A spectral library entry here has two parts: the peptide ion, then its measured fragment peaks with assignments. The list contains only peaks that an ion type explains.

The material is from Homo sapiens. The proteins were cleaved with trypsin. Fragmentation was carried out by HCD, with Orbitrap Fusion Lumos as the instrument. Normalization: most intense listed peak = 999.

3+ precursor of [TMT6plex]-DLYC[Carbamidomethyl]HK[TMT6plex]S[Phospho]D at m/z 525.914
110.0712 <601> imm H;
133.0428 <277> imm C(cam);
136.0755 <419> imm Y;
203.0656 <14> y2-H3PO4;
230.1696 <999> tag ion;
270.1011 <22> internal C[Carbamidomethyl]H-CO;
298.0958 <39> internal C[Carbamidomethyl]H;
345.1963 <545> b1;
349.1943 <123> y4-H3PO4²⁺;
398.1810 <13> y4²⁺;
429.2098 <60> y5-H3PO4²⁺;
430.2851 <233> a2;
458.2798 <742> b2;
459.7186 <17> b5²⁺;
493.2535 <19> prec-H3PO4³⁺;
493.5871 <32> prec-H3PO4³⁺ M+1;
495.3227 <107> internal HK[TMT6plex];
510.7401 <13> y6-H3PO4²⁺;
560.3226 <459> y3-H3PO4;
593.3478 <191> a3;
621.3424 <619> b3;
697.3809 <105> y4-H3PO4;
753.3777 <281> a4;
781.3730 <325> b4;
857.4086 <50> y5-H3PO4;
890.4367 <21> a5;
918.4295 <21> b5;
1020.4731 <12> y6-H3PO4
Estimated confidence: high, 99%

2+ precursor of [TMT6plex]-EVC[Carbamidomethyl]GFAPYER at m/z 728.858
102.0546 <26> imm E;
120.0805 <66> imm F;
136.0752 <52> imm Y;
158.0919 <63> y1-NH3;
175.1184 <366> y1;
230.1693 <999> tag ion;
331.2164 <148> a1;
359.2110 <82> b1;
458.2799 <152> b2;
564.2756 <62> y4;
675.3315 <208> b4;
794.4066 <57> a5;
822.3990 <167> b5;
893.4351 <69> b6
Estimated confidence: high, 99%

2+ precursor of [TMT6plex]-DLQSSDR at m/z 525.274
112.0869 <141> imm R-NH3;
157.1084 <41> y1-H2O;
158.0918 <246> y1-NH3;
175.1186 <999> y1;
230.1696 <473> tag ion;
242.1498 <50> internal LQ;
273.1198 <59> y2-NH3;
345.1964 <334> b1;
458.2806 <267> b2;
558.3445 <45> a3;
586.3375 <287> b3;
673.3727 <48> b4;
705.3490 <245> y6;
875.4338 <67> b6
Estimated confidence: fairly high, 95%